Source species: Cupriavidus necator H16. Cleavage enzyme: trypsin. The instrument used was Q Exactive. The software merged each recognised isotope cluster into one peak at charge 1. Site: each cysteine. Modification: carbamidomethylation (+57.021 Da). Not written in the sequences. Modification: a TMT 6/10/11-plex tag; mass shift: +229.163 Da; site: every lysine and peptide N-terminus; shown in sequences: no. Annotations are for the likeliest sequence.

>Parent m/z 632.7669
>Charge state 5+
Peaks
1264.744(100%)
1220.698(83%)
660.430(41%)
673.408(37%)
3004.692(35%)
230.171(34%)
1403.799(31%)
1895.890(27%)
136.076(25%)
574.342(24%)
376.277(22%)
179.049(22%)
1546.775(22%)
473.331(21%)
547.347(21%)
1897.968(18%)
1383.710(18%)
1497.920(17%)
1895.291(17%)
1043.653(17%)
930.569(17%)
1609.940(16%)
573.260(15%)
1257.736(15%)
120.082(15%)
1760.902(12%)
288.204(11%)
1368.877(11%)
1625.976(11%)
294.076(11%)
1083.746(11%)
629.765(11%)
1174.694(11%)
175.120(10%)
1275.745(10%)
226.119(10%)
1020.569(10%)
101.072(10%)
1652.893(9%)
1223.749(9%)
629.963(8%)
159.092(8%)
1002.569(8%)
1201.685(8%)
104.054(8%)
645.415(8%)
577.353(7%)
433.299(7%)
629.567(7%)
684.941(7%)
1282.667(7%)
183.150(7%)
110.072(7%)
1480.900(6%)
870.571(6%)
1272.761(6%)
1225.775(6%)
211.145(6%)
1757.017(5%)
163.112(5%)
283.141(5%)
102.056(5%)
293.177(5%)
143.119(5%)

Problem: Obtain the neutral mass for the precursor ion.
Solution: That works out to 3158.798 Da: (m/z − 1.00728) × 5.

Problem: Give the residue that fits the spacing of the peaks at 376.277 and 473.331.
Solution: The residue mass of proline (P) is 97.053, which matches the gap of 97.054.

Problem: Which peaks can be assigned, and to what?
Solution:
101.07 → Imm-Q
102.06 → Imm-E
104.05 → Imm-M
230.17 → tag ion
376.28 → y1
473.33 → y2
684.94 → y8(2+)
930.57 → b4
1043.65 → b5
1083.75 → y5
1174.69 → b6
1257.74 → b7-H2O
1275.75 → b7
1368.88 → y8
1403.80 → b8
1480.90 → y9-NH3
1497.92 → y9
1625.98 → y10
1757.02 → y11

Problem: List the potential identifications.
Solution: EVDKIMTQMQEGVEKPRPK
Reliability: 0.99

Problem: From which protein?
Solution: Transcription termination/antitermination protein NusG (nusG, Q0K601), residues 119 to 137.

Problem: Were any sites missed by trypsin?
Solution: After K4; 1 in total.

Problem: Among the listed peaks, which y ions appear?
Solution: y1, y2, y5, y8, y9, y10 and y11.